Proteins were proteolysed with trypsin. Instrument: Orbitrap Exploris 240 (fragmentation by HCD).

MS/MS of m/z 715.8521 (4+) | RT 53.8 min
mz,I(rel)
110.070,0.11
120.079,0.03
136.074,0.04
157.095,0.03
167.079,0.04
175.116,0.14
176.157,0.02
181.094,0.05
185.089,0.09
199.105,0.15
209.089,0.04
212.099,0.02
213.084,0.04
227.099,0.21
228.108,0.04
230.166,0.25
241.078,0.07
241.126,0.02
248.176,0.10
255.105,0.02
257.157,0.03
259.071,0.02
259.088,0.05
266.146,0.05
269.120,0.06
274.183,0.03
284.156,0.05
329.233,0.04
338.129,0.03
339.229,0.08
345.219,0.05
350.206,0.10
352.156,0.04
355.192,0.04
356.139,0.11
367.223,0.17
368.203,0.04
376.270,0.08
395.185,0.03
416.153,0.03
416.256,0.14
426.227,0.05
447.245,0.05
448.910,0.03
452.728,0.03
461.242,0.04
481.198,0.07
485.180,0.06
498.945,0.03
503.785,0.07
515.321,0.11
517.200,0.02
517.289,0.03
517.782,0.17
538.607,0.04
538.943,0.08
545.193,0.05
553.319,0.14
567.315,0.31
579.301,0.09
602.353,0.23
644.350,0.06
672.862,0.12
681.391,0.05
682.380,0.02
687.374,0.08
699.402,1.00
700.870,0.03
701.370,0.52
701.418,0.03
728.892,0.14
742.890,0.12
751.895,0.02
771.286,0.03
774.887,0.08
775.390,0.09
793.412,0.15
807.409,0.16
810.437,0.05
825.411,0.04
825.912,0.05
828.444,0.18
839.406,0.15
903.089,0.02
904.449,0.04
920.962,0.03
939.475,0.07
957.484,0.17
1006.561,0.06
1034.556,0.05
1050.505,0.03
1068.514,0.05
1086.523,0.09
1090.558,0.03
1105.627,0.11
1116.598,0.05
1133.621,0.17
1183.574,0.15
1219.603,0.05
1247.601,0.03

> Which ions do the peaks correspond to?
{"175.116": "y1 +R", "274.183": "y2 +V", "345.219": "y3 +A", "416.256": "y4 +A", "515.321": "y5 +V", "602.353": "y6 +S", "699.402": "y7 +P", "350.206": "y7^2", "828.444": "y8 +E", "957.484": "y9 +E", "1086.523": "y10 +E", "1183.574": "y11 +P", "367.223": "b1 +[TMT6plex]-H", "579.301": "b3 +PD", "368.203": "b4^2 +R", "461.242": "b5^2 +W", "1034.556": "b6 +I", "517.782": "b6^2", "1133.621": "b7 +V", "567.315": "b7^2", "644.350": "b9^2 +PG", "672.862": "b10^2 +G", "448.910": "b10^3", "701.370": "b11^2 +G", "774.887": "b12^2 +M[Oxidation]", "839.406": "b13^2 +E", "257.157": "y2-NH3", "681.391": "y7-H2O", "682.380": "y7-NH3", "810.437": "y8-H2O", "939.475": "y9-H2O", "1068.514": "y10-H2O", "904.449": "b5-NH3", "452.728": "b5-NH3^2", "1116.598": "b7-NH3", "339.229": "a1", "1006.561": "a6", "1105.627": "a7", "157.095": "PS-CO internal", "167.079": "PS-H2O internal", "185.089": "PS internal", "199.105": "EP-CO internal", "209.089": "EP-H2O internal", "212.099": "PGG internal", "213.084": "PD internal", "227.099": "EP internal", "241.078": "EE-H2O internal", "259.088": "EE internal", "266.146": "PSV-H2O internal", "269.120": "PGGG internal", "284.156": "PSV internal", "338.129": "EPE-H2O internal", "355.192": "PSVA internal", "356.139": "EPE internal", "416.153": "PGGGM[Oxidation] internal", "426.227": "PSVAA internal", "485.180": "EPEE internal", "545.193": "PGGGM[Oxidation]E internal", "110.070": "imm H", "230.166": "whole tag", "775.390": "b12^2 iso1"}

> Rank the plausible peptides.
[TMT6plex]-HPDRWIVPGGGM[Oxidation]EPEEEPSVAAVR (confidence 0.99)

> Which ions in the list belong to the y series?
y1, y2, y3, y4, y5, y6, y7, y8, y9, y10 and y11.